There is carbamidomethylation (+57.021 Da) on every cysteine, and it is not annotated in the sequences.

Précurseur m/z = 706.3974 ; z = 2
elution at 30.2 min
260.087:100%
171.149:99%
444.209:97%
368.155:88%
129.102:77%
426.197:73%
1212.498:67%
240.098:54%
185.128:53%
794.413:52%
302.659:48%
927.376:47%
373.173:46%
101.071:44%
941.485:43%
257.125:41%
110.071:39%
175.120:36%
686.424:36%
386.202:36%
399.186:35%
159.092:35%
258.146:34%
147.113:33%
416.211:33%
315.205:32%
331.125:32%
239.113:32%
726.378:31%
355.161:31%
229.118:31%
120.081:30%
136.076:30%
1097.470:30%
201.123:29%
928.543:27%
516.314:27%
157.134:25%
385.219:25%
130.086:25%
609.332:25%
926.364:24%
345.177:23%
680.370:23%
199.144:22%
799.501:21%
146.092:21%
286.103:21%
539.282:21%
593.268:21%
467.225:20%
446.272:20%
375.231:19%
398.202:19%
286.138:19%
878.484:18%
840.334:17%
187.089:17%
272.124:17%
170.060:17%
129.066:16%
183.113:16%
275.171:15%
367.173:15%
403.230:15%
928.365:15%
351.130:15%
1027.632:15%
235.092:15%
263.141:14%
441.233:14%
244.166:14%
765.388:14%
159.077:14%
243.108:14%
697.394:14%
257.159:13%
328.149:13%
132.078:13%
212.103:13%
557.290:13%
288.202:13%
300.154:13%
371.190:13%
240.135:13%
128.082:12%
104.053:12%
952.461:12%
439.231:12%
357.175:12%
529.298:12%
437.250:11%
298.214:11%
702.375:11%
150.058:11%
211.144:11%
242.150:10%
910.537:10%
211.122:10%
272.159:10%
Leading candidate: QQQVELGLLQQK - 99%
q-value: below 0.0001
Species: Echinococcus multilocularis
Measured neutral mass: 1410.780 Da
Explained peaks: 101.07 a1, 129.10 y1-H2O, 130.09 y1-NH3, 147.11 y1, 239.11 b2-H2O, 240.10 b2-NH3, 257.13 b2, 257.16 y2-H2O, 258.15 y2-NH3, 275.17 y2, 300.15 int(ELG), 357.18 int(QVE), 367.17 b3-H2O, 368.16 b3-NH3, 385.22 y3-H2O, 386.20 y3-NH3, 403.23 y3, 467.23 b4-NH3, 516.31 y4, 686.42 y6, 697.39 precursor-H2O++, 726.38 b6, 765.39 b7-H2O, 799.50 y7, 910.54 y8-H2O, 928.54 y8
Likely interfering peptide: LDNQFNAYASIR (2+), giving 175.12 y1, 229.12 b2, 288.20 y2, 446.27 y4, 609.33 y5, 680.37 y6, 794.41 y7, 941.49 y8

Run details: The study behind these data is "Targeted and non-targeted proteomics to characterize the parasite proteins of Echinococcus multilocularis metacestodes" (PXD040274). The biological source of the sample is Echinococcus multilocularis. Sample conditions: material: metacestode vesicle tissue; method: nanoLC C18, Q Exactive, data-dependent label-free. Proteolysis: trypsin. Fragmentation was done with HCD.